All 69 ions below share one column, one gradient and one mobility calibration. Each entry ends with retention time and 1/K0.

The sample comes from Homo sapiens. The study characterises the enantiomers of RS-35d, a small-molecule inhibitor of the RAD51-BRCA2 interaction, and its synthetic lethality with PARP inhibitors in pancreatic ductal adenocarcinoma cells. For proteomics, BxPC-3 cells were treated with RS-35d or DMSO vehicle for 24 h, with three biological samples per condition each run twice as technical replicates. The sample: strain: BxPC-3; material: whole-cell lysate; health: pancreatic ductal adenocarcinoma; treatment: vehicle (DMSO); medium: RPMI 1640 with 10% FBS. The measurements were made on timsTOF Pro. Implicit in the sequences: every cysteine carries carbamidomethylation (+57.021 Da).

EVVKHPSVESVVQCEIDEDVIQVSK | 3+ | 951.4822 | 40.5 min | 0.950
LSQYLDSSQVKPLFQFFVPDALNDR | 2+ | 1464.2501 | 54.5 min | 1.390
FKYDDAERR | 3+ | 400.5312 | 12.5 min | 0.708
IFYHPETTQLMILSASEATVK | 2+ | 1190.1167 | 42.4 min | 1.279
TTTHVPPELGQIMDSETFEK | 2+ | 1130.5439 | 38.6 min | 1.196
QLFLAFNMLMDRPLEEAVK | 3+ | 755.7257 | 53.5 min | 0.913
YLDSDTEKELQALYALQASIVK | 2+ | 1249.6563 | 53.1 min | 1.315
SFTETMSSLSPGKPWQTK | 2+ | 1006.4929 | 33.5 min | 1.182
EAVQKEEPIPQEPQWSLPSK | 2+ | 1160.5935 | 33.1 min | 1.187
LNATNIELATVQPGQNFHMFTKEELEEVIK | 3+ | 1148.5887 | 46.4 min | 1.122
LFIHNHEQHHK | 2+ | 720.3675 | 8.6 min | 0.987
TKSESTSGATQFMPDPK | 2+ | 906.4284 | 22.0 min | 1.058
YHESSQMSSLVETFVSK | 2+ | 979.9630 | 38.7 min | 1.113
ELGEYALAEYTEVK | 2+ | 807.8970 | 38.8 min | 1.033
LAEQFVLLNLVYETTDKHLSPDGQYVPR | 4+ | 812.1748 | 52.2 min | 0.929
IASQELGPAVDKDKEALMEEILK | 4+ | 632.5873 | 41.0 min | 0.872
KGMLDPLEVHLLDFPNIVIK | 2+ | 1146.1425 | 53.1 min | 1.262
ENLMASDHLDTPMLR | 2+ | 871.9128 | 34.0 min | 1.085
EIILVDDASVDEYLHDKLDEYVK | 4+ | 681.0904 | 48.0 min | 0.902
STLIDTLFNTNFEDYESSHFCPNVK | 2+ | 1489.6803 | 51.5 min | 1.347
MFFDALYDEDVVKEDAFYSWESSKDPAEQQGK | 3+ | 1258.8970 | 49.5 min | 1.154
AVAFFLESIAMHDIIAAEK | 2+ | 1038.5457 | 55.4 min | 1.244
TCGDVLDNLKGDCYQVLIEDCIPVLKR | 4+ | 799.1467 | 47.8 min | 0.980
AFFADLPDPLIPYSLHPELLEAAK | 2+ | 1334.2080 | 57.3 min | 1.353
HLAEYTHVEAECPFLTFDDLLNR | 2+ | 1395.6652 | 47.1 min | 1.370
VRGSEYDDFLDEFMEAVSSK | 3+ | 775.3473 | 55.8 min | 0.905
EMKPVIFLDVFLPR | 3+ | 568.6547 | 54.8 min | 0.844
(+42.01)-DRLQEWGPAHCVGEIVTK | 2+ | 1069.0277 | 45.1 min | 1.262
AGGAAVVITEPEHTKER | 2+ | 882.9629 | 16.8 min | 1.118
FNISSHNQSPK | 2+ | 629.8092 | 14.0 min | 0.924
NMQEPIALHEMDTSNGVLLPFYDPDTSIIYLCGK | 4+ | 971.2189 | 55.5 min | 1.038
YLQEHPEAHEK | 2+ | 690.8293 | 11.0 min | 0.957
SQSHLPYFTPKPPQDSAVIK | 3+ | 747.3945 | 29.4 min | 0.957
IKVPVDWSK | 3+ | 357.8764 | 27.2 min | 0.702
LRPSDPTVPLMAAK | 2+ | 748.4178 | 28.0 min | 0.994
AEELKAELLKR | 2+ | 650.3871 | 19.7 min | 0.930
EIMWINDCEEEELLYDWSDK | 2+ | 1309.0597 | 55.2 min | 1.310
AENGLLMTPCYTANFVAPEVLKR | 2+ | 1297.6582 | 44.9 min | 1.315
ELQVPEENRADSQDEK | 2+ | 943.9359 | 18.8 min | 1.084
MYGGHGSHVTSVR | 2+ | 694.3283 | 11.6 min | 0.974
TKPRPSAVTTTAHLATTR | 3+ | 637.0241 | 14.4 min | 0.860
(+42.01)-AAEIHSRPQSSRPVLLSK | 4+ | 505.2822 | 21.5 min | 0.811
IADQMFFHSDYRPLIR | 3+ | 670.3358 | 35.9 min | 0.894
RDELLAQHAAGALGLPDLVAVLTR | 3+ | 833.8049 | 52.7 min | 0.961
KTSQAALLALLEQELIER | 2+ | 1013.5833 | 52.6 min | 1.188
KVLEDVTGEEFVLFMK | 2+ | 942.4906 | 45.8 min | 1.122
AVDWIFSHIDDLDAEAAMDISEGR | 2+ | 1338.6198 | 55.1 min | 1.343
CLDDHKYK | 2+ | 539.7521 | 10.5 min | 0.854
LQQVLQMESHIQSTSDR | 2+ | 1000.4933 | 27.9 min | 1.181
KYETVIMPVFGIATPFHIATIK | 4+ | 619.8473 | 50.0 min | 0.896
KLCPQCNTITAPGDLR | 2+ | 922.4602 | 24.5 min | 1.105
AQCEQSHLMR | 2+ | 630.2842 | 12.0 min | 0.895
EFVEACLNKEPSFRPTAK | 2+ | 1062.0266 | 27.6 min | 1.150
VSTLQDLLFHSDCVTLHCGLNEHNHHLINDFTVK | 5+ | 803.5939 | 41.3 min | 1.014
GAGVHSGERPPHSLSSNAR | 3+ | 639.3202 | 11.7 min | 0.863
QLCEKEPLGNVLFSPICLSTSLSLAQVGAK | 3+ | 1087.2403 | 54.2 min | 1.086
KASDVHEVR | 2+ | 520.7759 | 8.4 min | 0.789
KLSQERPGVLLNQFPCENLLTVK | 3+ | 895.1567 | 39.8 min | 0.965
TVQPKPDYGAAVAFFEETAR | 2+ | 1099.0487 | 42.3 min | 1.214
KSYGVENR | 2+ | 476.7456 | 10.5 min | 0.800
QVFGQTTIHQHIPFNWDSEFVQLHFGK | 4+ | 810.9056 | 44.2 min | 1.000
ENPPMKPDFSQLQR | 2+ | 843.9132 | 27.7 min | 1.021
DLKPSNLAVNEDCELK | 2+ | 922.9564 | 28.7 min | 1.082
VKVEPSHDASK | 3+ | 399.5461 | 10.0 min | 0.734
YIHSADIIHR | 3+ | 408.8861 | 17.4 min | 0.708
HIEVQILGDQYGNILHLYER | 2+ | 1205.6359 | 44.5 min | 1.342
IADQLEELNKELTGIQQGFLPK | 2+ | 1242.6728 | 51.7 min | 1.297
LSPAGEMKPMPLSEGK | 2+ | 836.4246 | 26.3 min | 1.044
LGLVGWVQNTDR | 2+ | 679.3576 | 38.6 min | 0.950